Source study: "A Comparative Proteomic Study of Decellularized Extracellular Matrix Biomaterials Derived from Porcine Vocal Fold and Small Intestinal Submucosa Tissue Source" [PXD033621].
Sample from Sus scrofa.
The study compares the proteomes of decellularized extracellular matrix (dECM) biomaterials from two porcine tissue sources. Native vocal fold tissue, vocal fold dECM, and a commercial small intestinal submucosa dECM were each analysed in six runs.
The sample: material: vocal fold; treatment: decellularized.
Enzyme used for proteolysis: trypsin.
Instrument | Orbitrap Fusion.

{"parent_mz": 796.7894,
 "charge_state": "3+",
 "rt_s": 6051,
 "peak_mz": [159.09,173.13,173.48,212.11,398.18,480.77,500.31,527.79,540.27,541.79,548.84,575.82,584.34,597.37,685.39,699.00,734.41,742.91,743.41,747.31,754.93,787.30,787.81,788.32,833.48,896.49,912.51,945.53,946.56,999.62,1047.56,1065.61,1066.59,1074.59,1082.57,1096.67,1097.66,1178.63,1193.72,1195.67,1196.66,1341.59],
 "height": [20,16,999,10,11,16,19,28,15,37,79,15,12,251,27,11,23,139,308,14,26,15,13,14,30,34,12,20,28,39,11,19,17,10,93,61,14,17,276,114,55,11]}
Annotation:
159.09 W immonium
398.18 int. PNW
500.31 y9++
541.79 b9++
548.84 y10++
597.37 y11++
685.39 b6+
896.49 b8+
999.62 y9+
1082.57 b9+
1096.67 y10+
1178.63 b10-NH3+
1193.72 y11+
Sequences that fit: {"VKEISQPNWIPPPEVTLVLTK": "90%"}
PTMs: none | Chemical formula: C112H182N26O31 | Bonds covered: 6 of 20 | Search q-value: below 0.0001 | Observed mass: 2387.346 Da | Residues whose order the peaks leave open: V1-Q6, P7-N8, P13-K21